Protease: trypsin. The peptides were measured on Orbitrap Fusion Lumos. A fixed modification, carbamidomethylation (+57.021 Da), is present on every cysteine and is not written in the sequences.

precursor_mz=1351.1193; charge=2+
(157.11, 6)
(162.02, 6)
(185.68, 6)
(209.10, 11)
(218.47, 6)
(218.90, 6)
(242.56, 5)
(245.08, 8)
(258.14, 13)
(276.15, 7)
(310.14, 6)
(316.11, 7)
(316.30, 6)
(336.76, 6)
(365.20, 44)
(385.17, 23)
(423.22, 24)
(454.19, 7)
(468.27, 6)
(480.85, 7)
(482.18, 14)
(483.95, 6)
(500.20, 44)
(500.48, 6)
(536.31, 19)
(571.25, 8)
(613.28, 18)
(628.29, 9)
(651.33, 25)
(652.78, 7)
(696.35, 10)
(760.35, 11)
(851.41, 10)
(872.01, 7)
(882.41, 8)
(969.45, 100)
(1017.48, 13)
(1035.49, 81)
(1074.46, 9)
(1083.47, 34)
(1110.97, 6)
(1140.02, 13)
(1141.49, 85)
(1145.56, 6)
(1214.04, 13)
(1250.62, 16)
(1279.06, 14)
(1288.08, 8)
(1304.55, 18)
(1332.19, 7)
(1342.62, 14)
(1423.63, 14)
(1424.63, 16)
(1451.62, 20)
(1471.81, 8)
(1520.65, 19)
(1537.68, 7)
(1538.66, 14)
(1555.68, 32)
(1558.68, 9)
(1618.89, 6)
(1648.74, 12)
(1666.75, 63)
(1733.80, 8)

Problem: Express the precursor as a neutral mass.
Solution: In daltons, 2700.224, from (m/z − 1.00728) × 2.

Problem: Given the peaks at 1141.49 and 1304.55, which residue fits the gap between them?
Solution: The difference is 163.06, which corresponds to tyrosine (Y), residue mass 163.06.

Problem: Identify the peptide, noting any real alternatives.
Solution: {"AHRPAYGTDGDYFSKPSAEDIFEK": "99%"}

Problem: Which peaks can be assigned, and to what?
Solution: 969.45 b9; 1141.49 b11; 1035.49 y9; 1666.75 b15; 500.20 PSAED internal; 365.20 b3; 1083.47 b20++; 651.33 y5; 423.22 y3; 385.17 PSAE internal; 1451.62 b13; 1520.65 b14-H2O; 536.31 y4; 613.28 PSAEDI internal; 1304.55 b12; 1250.62 y11; 1424.63 a13 M+1; 1423.63 a13; 1342.62 precursor-NH3++; 1538.66 b14; 1017.48 y9-H2O; 258.14 y2-H2O; 1140.02 b21++; 1648.74 b15-H2O; 209.10 b2; 851.41 y7; 696.35 b6; 1074.46 b20-H2O++; 882.41 b16++; 245.08 ED internal; 652.78 b12++; 316.11 AED internal; 276.15 y2; 1145.56 y10-H2O

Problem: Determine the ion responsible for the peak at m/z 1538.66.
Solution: The peak at m/z 1538.66 is the ion b14, which here means the first 14 residues (AHRPAYGTDGDYFS), charge 1+.

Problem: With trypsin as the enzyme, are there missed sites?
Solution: Missed sites: 0.

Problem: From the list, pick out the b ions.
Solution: b2, b3, b6, b9, b11, b12, b13, b14, b15, b16, b20 and b21.